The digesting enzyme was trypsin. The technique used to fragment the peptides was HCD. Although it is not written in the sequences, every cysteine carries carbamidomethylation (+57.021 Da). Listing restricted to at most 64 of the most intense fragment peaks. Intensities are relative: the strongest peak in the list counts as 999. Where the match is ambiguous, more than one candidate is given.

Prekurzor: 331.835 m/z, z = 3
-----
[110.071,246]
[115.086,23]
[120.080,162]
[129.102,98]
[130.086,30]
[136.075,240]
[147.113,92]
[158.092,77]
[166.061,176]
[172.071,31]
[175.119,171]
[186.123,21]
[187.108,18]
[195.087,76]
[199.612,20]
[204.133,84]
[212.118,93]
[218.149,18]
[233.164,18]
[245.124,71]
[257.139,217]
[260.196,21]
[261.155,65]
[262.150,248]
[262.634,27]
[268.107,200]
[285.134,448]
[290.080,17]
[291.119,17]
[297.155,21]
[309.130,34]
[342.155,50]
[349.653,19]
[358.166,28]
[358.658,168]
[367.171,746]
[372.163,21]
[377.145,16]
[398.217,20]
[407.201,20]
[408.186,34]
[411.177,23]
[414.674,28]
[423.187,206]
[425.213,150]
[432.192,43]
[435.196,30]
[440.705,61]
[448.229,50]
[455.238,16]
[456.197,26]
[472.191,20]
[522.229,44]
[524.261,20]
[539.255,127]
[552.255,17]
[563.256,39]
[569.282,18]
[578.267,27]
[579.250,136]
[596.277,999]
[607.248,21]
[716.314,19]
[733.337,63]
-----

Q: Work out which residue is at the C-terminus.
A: Arginine, written R.

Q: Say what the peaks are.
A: y5 = 596.28; y6^2 = 367.17; FH internal = 285.13; y2 = 262.15; immonium H = 110.07; immonium Y = 136.08; FH-CO internal = 257.14; y1 = 175.12; y6-NH3^2 = 358.66; immonium F = 120.08; y3 = 425.21; y5-NH3 = 579.25; y4 = 539.26; y1-NH3 = 158.09; HG internal = 195.09; y2-NH3 = 245.12; y6 = 733.34; y7^2 = 440.71; FHG internal = 342.16; y4-NH3 = 522.23; y7-NH3^2 = 432.19; HGN internal = 309.13; y3-NH3 = 408.19; GN internal = 172.07; b6-NH3^2 = 358.17; y5-H2O = 578.27; FHGN internal = 456.20; HGNY internal = 472.19; b3 = 398.22; b3^2 = 199.61; y3-H2O = 407.20; y6-NH3 = 716.31; b5 = 569.28; a2 = 233.16; b5-NH3 = 552.26; b4 = 455.24

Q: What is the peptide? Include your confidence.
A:
1. LFHGNYSR	99%

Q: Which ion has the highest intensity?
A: m/z 596.277: y5, the last 5 residues (GNYSR), charge 1+.

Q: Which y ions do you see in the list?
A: y1, y2, y3, y4, y5, y6 and y7.

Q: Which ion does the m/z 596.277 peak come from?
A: Peak m/z 596.277 -> y5: the last 5 residues (GNYSR), charge 1+.

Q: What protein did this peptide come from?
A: Granzyme H (GZMH, P20718), residues 175 to 182.